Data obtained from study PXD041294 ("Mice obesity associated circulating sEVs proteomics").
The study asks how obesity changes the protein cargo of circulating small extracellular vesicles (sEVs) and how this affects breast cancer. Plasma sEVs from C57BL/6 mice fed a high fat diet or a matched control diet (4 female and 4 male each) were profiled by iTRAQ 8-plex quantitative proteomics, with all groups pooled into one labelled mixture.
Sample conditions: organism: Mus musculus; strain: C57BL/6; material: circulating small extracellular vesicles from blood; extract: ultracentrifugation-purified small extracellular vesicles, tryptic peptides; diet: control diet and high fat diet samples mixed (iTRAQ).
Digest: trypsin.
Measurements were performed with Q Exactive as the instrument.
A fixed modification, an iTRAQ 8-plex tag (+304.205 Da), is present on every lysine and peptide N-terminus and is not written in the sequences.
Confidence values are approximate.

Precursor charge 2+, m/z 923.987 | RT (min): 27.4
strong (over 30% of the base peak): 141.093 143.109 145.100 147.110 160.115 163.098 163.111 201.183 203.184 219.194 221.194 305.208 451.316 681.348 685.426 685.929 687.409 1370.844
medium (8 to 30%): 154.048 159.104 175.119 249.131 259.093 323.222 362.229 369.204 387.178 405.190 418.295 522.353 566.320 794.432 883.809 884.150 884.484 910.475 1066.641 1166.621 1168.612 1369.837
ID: GFGN[Deamidated]IATN[Deamidated]EDAK
Confidence in the match: favoured
Competing matches: none
Measured neutral mass: 1845.959 Da
Annotated peaks:
* 681.348 = b4
* 451.316 = y1
* 522.353 = y2
* 362.229 = b1
* 1166.621 = y8
* 566.320 = b3
* 794.432 = b5